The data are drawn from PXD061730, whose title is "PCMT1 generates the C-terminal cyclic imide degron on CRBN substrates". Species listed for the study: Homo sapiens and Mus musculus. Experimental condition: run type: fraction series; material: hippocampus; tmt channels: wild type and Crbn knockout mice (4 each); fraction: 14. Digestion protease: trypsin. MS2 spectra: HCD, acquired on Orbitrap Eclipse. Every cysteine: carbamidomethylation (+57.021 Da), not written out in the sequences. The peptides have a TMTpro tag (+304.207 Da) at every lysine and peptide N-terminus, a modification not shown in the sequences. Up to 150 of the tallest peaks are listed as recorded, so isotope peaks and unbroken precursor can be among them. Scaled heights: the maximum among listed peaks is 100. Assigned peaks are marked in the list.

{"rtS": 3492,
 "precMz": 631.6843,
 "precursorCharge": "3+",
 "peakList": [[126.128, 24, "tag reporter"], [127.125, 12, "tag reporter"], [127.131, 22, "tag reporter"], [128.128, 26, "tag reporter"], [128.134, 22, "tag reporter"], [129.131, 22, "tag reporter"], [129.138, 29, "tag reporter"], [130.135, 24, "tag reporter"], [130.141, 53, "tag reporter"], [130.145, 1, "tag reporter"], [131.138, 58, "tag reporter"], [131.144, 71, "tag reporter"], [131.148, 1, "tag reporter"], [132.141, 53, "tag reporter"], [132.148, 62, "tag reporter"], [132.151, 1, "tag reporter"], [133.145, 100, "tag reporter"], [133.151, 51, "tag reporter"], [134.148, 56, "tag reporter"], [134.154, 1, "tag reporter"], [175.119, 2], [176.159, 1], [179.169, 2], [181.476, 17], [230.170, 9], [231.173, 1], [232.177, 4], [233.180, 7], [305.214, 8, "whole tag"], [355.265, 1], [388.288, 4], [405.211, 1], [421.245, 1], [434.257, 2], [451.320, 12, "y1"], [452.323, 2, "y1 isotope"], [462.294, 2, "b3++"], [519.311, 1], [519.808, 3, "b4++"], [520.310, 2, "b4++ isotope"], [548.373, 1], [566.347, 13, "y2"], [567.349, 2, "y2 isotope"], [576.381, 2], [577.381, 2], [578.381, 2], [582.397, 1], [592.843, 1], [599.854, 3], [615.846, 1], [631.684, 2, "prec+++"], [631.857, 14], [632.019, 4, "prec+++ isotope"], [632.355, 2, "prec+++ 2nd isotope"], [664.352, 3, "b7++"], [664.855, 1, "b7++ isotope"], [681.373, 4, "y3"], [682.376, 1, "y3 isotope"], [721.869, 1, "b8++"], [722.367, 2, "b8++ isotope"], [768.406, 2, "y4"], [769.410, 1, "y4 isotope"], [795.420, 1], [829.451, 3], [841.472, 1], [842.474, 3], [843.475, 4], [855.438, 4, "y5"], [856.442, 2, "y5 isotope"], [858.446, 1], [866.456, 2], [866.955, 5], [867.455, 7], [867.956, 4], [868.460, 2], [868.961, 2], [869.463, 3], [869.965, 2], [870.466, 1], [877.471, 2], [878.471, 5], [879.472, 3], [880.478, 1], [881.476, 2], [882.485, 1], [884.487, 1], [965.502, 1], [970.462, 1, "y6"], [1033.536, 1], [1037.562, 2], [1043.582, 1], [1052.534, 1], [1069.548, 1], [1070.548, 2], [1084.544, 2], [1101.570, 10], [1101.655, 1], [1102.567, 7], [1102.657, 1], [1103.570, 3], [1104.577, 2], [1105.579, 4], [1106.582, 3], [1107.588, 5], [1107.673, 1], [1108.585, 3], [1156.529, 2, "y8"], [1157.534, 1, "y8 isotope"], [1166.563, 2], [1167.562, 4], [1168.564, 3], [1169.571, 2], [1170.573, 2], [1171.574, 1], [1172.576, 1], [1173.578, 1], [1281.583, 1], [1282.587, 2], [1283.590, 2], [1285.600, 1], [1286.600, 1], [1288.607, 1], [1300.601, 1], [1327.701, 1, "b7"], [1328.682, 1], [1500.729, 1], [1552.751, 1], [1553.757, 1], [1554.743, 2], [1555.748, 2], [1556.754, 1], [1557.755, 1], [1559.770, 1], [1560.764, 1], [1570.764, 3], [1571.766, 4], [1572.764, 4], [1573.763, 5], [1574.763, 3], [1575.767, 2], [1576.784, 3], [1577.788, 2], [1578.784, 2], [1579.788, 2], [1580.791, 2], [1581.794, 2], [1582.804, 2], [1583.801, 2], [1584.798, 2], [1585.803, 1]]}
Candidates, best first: {"KGEDSSDDK": "confident, 99%"}
PTMs: only the fixed ones; Elemental formula: C61[13C]21H136N14[15N]6O29; Matched intensity: 74%; Bond coverage: 7 of 8; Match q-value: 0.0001; Neutral mass: 1892.031 Da; Order taken from the database: G2-E3